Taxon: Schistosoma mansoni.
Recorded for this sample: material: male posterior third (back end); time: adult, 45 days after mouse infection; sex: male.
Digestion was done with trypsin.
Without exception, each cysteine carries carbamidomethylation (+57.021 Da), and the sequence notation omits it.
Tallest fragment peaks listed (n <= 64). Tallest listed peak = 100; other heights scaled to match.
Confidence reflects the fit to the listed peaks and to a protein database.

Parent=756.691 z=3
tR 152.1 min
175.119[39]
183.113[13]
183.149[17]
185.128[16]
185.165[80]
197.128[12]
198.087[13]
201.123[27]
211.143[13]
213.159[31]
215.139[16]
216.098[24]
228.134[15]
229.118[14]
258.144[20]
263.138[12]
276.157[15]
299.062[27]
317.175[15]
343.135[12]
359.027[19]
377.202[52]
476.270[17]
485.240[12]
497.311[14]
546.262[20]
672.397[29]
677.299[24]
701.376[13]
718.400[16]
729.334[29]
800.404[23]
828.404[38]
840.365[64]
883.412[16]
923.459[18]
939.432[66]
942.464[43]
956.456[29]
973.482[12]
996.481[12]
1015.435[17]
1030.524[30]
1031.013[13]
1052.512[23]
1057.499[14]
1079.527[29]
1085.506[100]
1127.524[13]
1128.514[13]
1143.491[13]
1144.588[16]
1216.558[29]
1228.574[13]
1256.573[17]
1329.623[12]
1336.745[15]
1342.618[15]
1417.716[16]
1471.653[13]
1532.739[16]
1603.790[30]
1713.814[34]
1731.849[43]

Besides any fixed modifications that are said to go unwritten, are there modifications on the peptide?
No reportable modification.

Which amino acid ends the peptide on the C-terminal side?
The residue is arginine (R).

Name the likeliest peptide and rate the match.
- RPVSECVQEMIVYMEQNR [secure, 99%]

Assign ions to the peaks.
1085.506 (b(9)), 939.432 (y(7)), 840.365 (y(6)), 175.119 (y(1)), 828.404 (b(7)), 729.334 (b(6)), 956.456 (b(8)), 1216.558 (b(10)), 677.299 (y(5)), 1052.512 (y(8)), 800.404 (a(7)), 546.262 (y(4)), 1329.623 (b(11))

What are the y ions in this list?
y1, y4, y5, y6, y7 and y8.

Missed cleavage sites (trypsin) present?
Missed sites: 0.